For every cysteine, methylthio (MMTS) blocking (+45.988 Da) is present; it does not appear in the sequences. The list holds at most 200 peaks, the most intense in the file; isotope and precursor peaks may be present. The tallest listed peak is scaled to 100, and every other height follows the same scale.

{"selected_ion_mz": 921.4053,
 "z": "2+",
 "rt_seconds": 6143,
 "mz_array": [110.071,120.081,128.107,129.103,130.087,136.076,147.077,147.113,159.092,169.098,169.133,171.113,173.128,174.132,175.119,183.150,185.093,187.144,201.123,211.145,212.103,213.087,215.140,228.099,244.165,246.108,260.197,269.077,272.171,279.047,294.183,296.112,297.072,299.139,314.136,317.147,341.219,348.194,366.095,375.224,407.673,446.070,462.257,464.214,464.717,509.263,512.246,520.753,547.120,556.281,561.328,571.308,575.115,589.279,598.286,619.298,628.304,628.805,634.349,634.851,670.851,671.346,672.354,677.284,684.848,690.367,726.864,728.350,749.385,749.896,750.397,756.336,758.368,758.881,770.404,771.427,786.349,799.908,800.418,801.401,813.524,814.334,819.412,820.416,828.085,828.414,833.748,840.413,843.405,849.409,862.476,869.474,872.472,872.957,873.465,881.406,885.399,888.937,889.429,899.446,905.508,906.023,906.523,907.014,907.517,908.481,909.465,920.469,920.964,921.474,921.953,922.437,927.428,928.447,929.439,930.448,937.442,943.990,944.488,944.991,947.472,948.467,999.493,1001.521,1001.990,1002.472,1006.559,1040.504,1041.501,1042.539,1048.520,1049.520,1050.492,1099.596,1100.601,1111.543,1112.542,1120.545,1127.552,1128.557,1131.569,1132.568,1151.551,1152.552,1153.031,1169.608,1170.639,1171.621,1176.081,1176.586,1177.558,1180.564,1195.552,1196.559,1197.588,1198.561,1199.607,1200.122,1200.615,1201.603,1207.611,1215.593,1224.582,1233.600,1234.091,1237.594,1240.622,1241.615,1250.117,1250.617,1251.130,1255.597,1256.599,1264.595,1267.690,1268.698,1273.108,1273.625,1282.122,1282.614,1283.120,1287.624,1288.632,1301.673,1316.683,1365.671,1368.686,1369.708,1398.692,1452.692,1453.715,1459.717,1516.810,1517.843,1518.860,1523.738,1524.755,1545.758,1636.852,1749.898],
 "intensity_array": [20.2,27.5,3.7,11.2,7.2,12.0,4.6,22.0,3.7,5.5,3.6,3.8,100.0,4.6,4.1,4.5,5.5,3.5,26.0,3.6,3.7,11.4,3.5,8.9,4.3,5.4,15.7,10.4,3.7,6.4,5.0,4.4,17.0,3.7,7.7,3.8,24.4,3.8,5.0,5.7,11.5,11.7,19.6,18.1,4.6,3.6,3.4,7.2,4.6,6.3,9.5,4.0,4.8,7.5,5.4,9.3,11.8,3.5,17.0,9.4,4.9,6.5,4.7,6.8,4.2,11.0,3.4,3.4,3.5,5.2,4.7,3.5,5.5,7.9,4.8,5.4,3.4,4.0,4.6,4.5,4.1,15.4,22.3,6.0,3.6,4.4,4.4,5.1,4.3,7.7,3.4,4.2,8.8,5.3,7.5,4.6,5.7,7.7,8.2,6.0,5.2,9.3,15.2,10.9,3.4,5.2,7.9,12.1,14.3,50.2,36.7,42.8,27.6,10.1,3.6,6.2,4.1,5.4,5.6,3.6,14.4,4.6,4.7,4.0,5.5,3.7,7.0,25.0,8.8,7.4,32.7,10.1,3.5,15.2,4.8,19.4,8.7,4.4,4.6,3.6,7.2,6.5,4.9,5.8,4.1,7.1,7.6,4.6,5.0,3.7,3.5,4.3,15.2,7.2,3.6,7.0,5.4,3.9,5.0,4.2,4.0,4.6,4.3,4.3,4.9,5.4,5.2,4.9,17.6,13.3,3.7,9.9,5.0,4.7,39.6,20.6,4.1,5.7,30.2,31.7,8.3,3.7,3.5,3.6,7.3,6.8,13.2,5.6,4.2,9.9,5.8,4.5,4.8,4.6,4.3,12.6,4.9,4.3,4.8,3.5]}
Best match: FCCEPAGGLTSLTEPPK
How sure: 99%
PTMs: only the fixed ones; Error: +5.0 ppm; Intensity explained: 16%; Backbone bonds with an ion: 11 of 16; Source protein: NADH dehydrogenase [ubiquinone] flavoprotein 2, mitochondrial (Ndufv2, P19234); Residues: 222-238; Species: Rattus norvegicus; Measured neutral mass: 1840.796 Da; Order taken from the database: F1-C2, G7-L9, S11-L12, T13-E14
Annotation:
mz,ion
120.081,immonium F
129.103,y1-H2O
130.087,y1-NH3
147.113,y1
244.165,y2
269.077,a2
297.072,b2
341.219,y3
446.070,b3
547.120,a4
571.308,y5
575.115,b4
634.349,y13(2+)
634.851,y13(2+) iso1
771.427,y7
872.472,y8
1099.596,y11
1100.601,y11 iso1
1170.639,y12
1267.690,y13
1268.698,y13 iso1

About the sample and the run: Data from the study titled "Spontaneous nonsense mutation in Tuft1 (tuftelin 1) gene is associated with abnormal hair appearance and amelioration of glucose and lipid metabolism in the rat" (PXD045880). Origin (species): Rattus norvegicus. The digest was prepared with trypsin. MS instrument: Orbitrap Exploris 480 | fragmentation: HCD.